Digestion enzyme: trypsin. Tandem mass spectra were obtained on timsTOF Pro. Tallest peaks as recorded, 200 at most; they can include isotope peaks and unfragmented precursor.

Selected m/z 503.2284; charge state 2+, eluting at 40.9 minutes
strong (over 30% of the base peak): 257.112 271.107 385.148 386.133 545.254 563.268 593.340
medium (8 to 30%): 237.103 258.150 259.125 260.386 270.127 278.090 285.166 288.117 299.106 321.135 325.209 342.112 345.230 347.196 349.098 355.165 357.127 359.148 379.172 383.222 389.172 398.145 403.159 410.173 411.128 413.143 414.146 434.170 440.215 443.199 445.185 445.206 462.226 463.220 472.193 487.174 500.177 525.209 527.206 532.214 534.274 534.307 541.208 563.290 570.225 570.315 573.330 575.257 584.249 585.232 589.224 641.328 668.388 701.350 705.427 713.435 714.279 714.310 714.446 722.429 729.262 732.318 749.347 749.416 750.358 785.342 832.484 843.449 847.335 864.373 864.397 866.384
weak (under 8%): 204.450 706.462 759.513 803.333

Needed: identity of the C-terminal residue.
Lysine (K)

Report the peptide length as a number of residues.
A total of 8 residues.

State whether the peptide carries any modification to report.
Yes, acetylation on the N-terminus.

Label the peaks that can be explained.
563.268	y5
385.148	int DWT-H2O
545.254	y5-H2O
257.112	b2
288.117	int TDA
347.196	y3
443.199	b3
462.226	y4
864.373	y7
403.159	int DWT
732.318	y6-NH3
847.335	y7-NH3
445.185	y4-NH3
749.347	y6
259.125	y2-NH3
258.150	y2-H2O

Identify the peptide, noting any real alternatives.
[+42.0106]-VDWTDAEK
Est. probability: 0.99

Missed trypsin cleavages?
No.